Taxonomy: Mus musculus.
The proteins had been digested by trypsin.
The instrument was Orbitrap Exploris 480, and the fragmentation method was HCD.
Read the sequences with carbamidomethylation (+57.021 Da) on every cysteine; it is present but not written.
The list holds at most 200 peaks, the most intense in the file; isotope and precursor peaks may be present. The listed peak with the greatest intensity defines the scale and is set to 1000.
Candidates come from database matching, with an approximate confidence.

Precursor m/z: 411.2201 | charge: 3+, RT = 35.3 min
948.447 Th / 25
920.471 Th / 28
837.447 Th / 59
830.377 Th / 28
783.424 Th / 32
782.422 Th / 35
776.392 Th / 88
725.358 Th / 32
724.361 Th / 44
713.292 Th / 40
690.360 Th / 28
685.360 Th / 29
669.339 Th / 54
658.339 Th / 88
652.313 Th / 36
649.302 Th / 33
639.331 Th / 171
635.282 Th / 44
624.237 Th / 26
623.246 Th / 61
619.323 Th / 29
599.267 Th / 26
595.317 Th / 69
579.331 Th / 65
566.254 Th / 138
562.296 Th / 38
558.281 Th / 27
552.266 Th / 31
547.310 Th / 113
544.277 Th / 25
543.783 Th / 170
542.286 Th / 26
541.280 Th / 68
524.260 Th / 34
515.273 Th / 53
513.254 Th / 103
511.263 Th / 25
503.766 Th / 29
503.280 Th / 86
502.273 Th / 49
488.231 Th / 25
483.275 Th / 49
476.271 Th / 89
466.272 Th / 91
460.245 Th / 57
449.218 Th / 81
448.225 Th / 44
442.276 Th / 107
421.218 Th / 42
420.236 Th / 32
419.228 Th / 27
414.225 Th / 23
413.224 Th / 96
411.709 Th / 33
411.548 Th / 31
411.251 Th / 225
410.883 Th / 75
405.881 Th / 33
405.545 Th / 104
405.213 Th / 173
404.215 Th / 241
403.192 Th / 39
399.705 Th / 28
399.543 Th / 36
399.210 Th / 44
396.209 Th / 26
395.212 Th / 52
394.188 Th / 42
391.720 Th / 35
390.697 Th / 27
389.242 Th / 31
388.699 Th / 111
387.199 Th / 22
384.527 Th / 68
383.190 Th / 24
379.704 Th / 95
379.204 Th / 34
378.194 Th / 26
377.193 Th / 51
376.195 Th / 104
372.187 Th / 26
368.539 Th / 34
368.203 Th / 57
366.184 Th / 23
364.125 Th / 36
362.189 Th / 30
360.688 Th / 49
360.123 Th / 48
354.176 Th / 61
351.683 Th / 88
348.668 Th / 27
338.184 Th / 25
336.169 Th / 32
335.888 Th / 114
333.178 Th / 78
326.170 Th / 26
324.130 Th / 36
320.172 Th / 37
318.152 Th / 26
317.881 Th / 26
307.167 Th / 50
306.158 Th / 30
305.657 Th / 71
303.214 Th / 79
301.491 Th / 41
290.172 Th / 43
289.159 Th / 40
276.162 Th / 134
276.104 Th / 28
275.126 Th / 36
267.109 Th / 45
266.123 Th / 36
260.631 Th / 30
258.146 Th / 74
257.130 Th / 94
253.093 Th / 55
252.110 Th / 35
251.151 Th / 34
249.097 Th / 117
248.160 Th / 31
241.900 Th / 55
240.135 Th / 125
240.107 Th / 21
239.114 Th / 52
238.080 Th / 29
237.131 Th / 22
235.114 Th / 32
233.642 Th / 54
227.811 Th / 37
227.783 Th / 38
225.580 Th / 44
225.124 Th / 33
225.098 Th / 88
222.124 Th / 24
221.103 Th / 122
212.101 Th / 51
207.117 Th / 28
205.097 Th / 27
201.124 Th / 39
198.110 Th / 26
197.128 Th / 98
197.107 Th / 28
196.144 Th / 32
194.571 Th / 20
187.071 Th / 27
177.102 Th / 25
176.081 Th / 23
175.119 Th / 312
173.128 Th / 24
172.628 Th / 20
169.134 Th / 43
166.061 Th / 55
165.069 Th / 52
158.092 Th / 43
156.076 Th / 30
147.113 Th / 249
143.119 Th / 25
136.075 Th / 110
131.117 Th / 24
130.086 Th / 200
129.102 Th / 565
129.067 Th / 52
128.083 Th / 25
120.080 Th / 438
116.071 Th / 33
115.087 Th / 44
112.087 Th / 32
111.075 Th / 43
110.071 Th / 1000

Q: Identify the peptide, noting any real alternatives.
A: EHKLEEYKR (almost certain, 99%)

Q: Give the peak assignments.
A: y1 (175.12), y2 (303.21), y3 (466.27), y3^2+ (233.64), y4 (595.32), y5 (724.36), y6 (837.45), y6^2+ (419.23), y7^2+ (483.28), y8^3+ (368.20), b2 (267.11), y1-NH3 (158.09), y4-H2O^2+ (289.16), b2-H2O (249.10), b3-H2O (377.19), b5-H2O (619.32), a2 (239.11), p-H2O^3+ (405.21), imm H (110.07), imm R-NH3 (112.09), imm Y (136.08), imm H isotope (111.08), y8^3+ isotope (368.54), b3-H2O isotope (378.19), p-H2O^3+ isotope (405.55), p-H2O^3+ 2nd isotope (405.88)